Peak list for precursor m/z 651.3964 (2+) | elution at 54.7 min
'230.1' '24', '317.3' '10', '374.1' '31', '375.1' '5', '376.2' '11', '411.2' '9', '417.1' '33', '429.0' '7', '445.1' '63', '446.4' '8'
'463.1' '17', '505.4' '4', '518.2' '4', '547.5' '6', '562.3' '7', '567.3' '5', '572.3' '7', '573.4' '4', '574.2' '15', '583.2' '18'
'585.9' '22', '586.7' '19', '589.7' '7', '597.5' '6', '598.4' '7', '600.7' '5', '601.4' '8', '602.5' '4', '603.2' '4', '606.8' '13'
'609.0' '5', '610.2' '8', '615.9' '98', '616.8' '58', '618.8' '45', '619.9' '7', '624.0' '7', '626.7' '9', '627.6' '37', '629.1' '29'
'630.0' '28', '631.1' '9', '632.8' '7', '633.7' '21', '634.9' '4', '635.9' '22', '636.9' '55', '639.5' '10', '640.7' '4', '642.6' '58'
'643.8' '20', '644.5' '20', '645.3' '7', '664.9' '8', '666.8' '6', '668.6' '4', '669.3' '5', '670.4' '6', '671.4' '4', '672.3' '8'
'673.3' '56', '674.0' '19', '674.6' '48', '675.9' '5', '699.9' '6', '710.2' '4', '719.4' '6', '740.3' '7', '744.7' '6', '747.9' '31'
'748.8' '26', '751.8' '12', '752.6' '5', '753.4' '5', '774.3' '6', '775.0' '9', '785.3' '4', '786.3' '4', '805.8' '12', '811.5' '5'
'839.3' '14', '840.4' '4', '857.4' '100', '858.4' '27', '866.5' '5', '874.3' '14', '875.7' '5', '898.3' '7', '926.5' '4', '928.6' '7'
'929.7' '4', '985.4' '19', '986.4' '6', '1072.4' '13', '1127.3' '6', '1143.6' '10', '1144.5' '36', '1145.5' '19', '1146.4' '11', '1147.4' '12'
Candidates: {"(+229.16)-SGAPSPLSK(+229.16)": "high"}
Modified residues: a TMT 6/10/11-plex tag on the N-terminus and a TMT 6/10/11-plex tag on K9; Formula: C52[13C]8H102N12[15N]2O17; Calculated monoisotopic mass: 1300.7756 Da; Precursor mass error: +2.0 ppm; Share of listed intensity explained: 30%; Bond coverage: 6 of 8; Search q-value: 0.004; Precursor neutral mass: 1300.778 Da; Residues the ladder does not order: P4-S5, P6-L7
Assigned peaks:
mz,ion
374.1,b2
375.1,b2 13C
376.2,y1
417.1,a3
445.1,b3
463.1,y2
629.1,b5
642.6,precursor-H2O++
673.3,y4
839.3,b7
857.4,y6
858.4,y6 13C
926.5,b8
928.6,y7
929.7,y7 13C
985.4,y8
986.4,y8 13C

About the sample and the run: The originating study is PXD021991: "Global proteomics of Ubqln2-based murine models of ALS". Organisms in this study: Homo sapiens and Mus musculus. Experimental condition: material: hippocampus; tmt channels: Ubqln2 knockout and wild type littermates mixed; method: TMT10-plex SPS-MS3, Orbitrap Fusion; fraction: 10. Proteins were digested with trypsin. Fragmentation technique: CID. Fragment m/z values are accurate only to about 0.5.